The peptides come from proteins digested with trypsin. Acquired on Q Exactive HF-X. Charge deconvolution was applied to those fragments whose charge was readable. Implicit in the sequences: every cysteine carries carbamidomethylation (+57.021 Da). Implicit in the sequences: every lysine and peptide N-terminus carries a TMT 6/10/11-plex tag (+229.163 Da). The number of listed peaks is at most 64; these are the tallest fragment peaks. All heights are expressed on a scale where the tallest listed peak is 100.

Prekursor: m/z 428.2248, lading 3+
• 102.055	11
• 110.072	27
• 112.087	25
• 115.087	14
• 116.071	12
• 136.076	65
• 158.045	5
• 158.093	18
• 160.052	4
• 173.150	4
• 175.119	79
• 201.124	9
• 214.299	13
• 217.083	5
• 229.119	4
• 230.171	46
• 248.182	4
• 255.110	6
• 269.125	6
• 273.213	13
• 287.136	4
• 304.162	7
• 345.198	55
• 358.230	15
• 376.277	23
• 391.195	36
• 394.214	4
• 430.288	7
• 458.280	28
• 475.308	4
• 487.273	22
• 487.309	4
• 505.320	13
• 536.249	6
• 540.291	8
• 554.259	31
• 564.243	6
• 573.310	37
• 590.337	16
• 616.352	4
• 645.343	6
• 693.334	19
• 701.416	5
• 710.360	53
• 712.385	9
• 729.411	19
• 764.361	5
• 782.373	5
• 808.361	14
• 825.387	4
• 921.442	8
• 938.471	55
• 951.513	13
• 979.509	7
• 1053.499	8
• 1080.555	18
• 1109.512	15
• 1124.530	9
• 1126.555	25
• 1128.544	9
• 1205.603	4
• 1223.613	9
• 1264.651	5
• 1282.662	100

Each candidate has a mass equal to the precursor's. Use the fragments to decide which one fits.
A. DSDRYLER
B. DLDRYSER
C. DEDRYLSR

B
Matched fragment ions of the b and y series: 5 for A, 12 for B and 3 for C.

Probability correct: 99%
Assignments:
imm E: 102.055
imm R-NH3: 112.087
imm Y: 136.076
y1-NH3: 158.093
y1: 175.119
internal LD-CO: 201.124
internal SE: 217.083
internal LD: 229.119
tag ion: 230.171
y2-NH3: 287.136
y2: 304.162
b1: 345.198
y3: 391.195
a2: 430.288
b2: 458.280
y4-H2O: 536.249
y4: 554.259
b3: 573.310
y5-NH3: 693.334
a4: 701.416
y5: 710.360
b4-NH3: 712.385
b4: 729.411
y6-NH3: 808.361
y6: 825.387
y7-NH3: 921.442
y7: 938.471
a6: 951.513
b6: 979.509
precursor: 1282.662